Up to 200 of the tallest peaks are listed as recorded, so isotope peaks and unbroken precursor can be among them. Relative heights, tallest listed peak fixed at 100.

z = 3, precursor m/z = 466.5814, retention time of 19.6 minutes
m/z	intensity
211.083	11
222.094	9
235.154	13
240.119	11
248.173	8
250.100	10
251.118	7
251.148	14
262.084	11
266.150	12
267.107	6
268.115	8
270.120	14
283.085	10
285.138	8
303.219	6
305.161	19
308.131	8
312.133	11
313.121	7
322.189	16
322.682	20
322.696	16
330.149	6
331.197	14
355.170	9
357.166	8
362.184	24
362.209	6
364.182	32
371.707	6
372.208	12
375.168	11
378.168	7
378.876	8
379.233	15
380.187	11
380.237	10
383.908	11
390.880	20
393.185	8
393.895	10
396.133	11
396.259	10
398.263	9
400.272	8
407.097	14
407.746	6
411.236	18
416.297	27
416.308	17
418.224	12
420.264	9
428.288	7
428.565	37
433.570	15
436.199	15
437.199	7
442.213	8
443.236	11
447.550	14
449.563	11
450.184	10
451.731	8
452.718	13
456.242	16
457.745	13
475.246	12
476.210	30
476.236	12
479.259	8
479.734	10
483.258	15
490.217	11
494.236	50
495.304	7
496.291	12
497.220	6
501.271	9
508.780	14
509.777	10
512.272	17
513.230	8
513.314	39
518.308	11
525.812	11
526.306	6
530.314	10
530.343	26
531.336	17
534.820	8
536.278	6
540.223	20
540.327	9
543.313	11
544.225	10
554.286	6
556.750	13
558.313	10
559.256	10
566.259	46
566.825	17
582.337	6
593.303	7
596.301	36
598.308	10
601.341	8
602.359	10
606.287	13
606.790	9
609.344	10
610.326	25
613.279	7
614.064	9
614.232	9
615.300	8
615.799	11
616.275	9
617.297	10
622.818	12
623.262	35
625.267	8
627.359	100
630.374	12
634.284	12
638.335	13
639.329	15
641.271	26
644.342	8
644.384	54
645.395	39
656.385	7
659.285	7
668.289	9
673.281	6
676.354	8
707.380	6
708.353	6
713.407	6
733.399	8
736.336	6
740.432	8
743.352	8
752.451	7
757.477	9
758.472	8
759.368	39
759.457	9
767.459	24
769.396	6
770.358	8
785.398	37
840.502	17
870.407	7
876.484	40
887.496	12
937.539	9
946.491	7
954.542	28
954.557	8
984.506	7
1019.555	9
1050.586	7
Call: EHLNM(ox)LNNLKR, very strong
Formula: C58H100N20O18S
Theoretical neutral mass: 1396.7245 Da
Mass error: -1.5 ppm
Explained intensity: 24%
Protein: Sec translocon accessory complex subunit YajC (CCNA_02071, A0A0H3CB17)
Protein positions: 37-47
Species: Caulobacter vibrioides
Stretches of unproven order: E1-H2, L9-R11
Fragment matches:
627.36,y5-17
644.38,y5
494.24,b4
513.31,y4-17
623.26,b5-18
954.54,y8-64
416.30,y3
641.27,b5
530.34,y4
362.18,b3-18
840.50,y7-64
322.70,y5^2+
379.23,y6^2+
375.17,internal-LNM(ox)
312.13,b5-18^2+
380.19,b3
509.78,y8^2+
757.48,y6
501.27,y8-17^2+
740.43,y6-17
613.28,a5
267.11,b2
736.34,b6-18

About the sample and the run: The sample is from Caulobacter vibrioides NA1000. Sample details: strain: NA1000; material: whole cells. The protease used was trypsin. Mass spectrometer: timsTOF Pro.